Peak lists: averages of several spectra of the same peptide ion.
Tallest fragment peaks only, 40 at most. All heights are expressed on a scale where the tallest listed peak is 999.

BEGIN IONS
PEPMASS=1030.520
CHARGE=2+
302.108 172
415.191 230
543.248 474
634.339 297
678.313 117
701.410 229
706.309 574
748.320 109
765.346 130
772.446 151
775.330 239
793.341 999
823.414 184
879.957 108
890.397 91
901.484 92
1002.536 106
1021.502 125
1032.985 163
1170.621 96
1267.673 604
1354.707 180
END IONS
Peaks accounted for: 302.108 is b2, 415.191 is b3, 543.248 is b4, 634.339 is y13²⁺, 678.313 is a5, 701.410 is y7, 706.309 is b5, 765.346 is a6, 772.446 is y8, 775.330 is b6-H2O, 793.341 is b6, 823.414 is y16²⁺, 879.957 is y17²⁺, 890.397 is b7, 901.484 is y9, 1002.536 is y10, 1021.502 is parent-H2O²⁺, 1170.621 is y12, 1267.673 is y13, 1354.707 is y14
Top hit: DWLQYSPPATEAPSSALVK
Match confidence: 0.99
Mods: none
Molecular formula: C94H142N22O30
Intensity explained: 95%
Bonds covered: 10 of 18
Order taken from the database: D1-W2, P8-A9, P13-K19

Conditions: Sample species: Zea mays. The fragments were produced by CID.